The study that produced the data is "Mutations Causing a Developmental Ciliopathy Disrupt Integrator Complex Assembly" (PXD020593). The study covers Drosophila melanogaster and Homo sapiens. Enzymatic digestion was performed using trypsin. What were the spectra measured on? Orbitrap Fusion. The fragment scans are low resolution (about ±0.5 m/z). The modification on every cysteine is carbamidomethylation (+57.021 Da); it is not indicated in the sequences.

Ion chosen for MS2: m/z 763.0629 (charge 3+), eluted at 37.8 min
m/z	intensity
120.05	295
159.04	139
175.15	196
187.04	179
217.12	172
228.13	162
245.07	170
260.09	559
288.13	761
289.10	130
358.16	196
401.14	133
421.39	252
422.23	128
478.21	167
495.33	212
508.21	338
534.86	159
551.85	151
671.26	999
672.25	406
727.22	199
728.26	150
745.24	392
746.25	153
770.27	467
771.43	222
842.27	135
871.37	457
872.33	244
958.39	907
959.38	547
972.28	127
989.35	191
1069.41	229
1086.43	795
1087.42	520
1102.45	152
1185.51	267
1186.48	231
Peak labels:
y5 671.26
y8 958.39
y9 1086.43
b2 288.13
a2 260.09
y8 iso1 959.38
y9 iso1 1087.42
y6 770.27
y7 871.37
y5 iso1 672.25
b6 745.24
y4 508.21
immonium F 120.05
y10 1185.51
y7 iso1 872.33
y10 iso1 1186.48
y9-NH3 1069.41
y6 iso1 771.43
b8²⁺ 495.33
b6-H2O 727.22
y1 175.15
b8 989.35
y9-H2O²⁺ 534.86
b6 iso1 746.25
b9 1102.45
b9²⁺ 551.85
immonium W 159.04
b7 842.27
b3 401.14
b8-NH3 972.28
Candidates:
#1 TWLETNPFLVQSTVYSFVR (0.99)
Elemental formula: C108H159N25O30
Calculated mass: 2286.1685 Da
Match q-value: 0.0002
From protein: Integrator complex subunit 3 (IntS3, Q7PLS8)
Location: 174-192
Species: Drosophila melanogaster
Precursor neutral mass: 2286.167 Da
Stretches of unproven order: T1-W2, E4-N6, S16-V18